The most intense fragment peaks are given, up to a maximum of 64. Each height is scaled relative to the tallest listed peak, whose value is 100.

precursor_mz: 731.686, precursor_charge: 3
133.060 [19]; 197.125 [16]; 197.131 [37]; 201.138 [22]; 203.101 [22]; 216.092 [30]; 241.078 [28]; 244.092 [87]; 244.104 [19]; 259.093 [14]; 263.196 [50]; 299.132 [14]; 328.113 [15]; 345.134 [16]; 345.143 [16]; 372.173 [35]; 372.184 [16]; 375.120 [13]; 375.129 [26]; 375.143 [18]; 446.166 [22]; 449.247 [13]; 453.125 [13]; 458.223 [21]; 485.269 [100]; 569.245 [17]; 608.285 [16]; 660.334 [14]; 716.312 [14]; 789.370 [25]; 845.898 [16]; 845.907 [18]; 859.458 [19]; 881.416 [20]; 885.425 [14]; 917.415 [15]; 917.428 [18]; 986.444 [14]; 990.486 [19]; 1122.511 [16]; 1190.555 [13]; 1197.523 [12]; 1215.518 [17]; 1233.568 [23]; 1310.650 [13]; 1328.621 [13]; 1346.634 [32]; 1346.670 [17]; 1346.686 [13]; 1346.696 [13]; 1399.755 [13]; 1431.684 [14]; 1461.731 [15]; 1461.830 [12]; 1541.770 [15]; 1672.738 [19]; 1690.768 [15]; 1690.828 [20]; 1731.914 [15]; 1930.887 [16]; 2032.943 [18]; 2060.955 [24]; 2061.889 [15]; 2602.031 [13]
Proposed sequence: DQMAQKSQSTQISQELEEL
Confidence: 90%
Other contenders: none in contention
Calculated mass: 2192.0267 Da | Protein match: Low affinity immunoglobulin epsilon Fc receptor (FCER2, P06734) | Protein's organism: Homo sapiens | Neutral mass: 2192.036 Da
Fragment matches: 485.269 -> y4-H2O; 244.092 -> b2; 372.173 -> y3-H2O; 1346.634 -> b12; 375.129 -> b3; 789.370 -> b7; 2060.955 -> y18-NH3; 1233.568 -> b11; 446.166 -> b4; 458.223 -> int ISQE; 1672.738 -> b15-H2O; 608.285 -> b11-H2O²⁺; 345.143 -> int SQE; 845.898 -> b15²⁺; 917.415 -> b8; 1690.768 -> b15; 986.444 -> b9-H2O; 1328.621 -> b12-H2O

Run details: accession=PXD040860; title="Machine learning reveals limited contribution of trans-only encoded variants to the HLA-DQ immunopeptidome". Sample organism: Homo sapiens. The sample: run type: fraction series; strain: IHW09013; material: HLA-homozygous B lymphoblastoid cells; medium: RPMI with 15% fetal bovine serum and sodium pyruvate; extract: HLA-DQ-bound peptides (SPVL3 antibody affinity eluate); fraction: RP-HPLC fraction 23. Sample preparation did not include digestion with a protease. Instrument | TripleTOF 5600.